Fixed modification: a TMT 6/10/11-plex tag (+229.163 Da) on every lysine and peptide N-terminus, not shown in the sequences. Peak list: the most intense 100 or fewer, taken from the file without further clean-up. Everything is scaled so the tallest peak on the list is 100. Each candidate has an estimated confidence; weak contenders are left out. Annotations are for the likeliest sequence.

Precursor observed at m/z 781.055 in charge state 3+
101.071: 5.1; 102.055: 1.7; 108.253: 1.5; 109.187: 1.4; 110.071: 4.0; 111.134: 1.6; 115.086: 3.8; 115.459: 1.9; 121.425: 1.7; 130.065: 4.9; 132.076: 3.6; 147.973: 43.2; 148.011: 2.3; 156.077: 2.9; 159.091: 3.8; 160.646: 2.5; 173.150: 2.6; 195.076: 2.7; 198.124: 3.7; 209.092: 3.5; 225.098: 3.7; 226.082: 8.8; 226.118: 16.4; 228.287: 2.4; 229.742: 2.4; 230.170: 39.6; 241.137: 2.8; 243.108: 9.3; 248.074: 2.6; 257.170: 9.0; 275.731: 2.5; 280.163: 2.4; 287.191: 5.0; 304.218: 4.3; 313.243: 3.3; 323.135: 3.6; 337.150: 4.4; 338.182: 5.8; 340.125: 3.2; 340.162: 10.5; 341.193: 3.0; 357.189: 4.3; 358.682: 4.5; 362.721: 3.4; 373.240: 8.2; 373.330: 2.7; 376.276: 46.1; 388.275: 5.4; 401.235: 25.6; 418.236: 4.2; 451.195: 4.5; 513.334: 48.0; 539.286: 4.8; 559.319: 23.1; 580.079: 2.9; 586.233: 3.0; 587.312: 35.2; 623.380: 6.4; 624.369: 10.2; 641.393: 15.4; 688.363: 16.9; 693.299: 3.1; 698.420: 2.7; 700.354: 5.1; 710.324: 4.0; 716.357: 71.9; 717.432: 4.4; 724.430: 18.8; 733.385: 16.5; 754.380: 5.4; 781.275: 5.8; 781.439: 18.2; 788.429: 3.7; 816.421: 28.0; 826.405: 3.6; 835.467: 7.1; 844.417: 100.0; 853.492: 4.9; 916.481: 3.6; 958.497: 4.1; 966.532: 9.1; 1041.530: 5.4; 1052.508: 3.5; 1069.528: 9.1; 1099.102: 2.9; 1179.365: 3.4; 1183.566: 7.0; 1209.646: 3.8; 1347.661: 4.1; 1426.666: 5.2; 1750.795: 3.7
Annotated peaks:
- 101.071: immonium Q
- 102.055: immonium E
- 110.071: immonium H
- 159.091: immonium W
- 198.124: int. QP-CO
- 226.118: int. QP
- 230.170: intact tag
- 243.108: int. QN
- 257.170: y2++
- 287.191: b1
- 340.162: int. PQN
- 373.240: a2
- 376.276: y1
- 401.235: b2
- 513.334: y2
- 559.319: a3
- 587.312: b3
- 623.380: y3-H2O
- 624.369: y3-NH3
- 641.393: y3
- 688.363: a4
- 710.324: int. PQNQNQ
- 716.357: b4
- 724.430: y4-CH4SO
- 788.429: y4
- 816.421: a5
- 826.405: b5-H2O
- 844.417: b5
- 916.481: y5
- 966.532: y6-CH4SO
- 1041.530: a7
- 1052.508: b7-NH3
- 1069.528: b7
- 1183.566: b8
Suggested sequence: GNWEQPQNQNQM[Oxidation]QHK (confident)
Modifications: oxidation on M12
Elemental formula: C93[13C]8H155N29[15N]2O31S
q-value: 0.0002
Source protein: Ubiquitin associated protein 2 like (UBAP2L, A0A8C0P5M4)
Protein positions: 12-26
Protein's organism: Canis lupus

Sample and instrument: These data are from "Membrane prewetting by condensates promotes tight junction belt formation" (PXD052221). The sample material stems from Canis lupus familiaris. Sample details: strain: MDCK-II. enzyme=trypsin. These spectra were measured on Orbitrap Fusion Lumos.